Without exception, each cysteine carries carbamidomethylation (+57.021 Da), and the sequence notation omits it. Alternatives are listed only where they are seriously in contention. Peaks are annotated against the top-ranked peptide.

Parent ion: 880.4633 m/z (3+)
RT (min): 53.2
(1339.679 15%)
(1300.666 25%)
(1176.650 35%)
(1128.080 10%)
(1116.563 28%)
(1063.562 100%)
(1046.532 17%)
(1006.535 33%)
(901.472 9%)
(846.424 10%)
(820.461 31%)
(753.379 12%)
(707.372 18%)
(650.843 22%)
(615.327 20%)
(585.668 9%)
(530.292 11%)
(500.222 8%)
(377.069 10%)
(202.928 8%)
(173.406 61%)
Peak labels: y6 707.372, y7 820.461, y8 1006.535, y9 1063.562, y10 1176.650, y11 1339.679, y19(2+) 1046.532, y20(2+) 1128.080, b11 1116.563, b13 1300.666, b5-H2O 530.292
Putative IDs: {"VLATYPSDPTALAYLGWIDFNLAK": "90%"}
Modified residues: none; Share of listed intensity explained: 66%; Bond coverage: 9 of 23; Neutral mass: 2638.368 Da; Order not shown by the fragments: V1-T4, P6-A11, L12-A13, D19-K24

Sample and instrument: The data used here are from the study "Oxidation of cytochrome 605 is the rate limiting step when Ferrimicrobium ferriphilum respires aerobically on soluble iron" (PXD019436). The sample comes from Ferrimicrobium acidiphilum DSM 19497. The sample: strain: DSM 19497; material: cells. The protein sample was treated with trypsin for digestion. Precursors were fragmented using HCD; instrument: Orbitrap Fusion.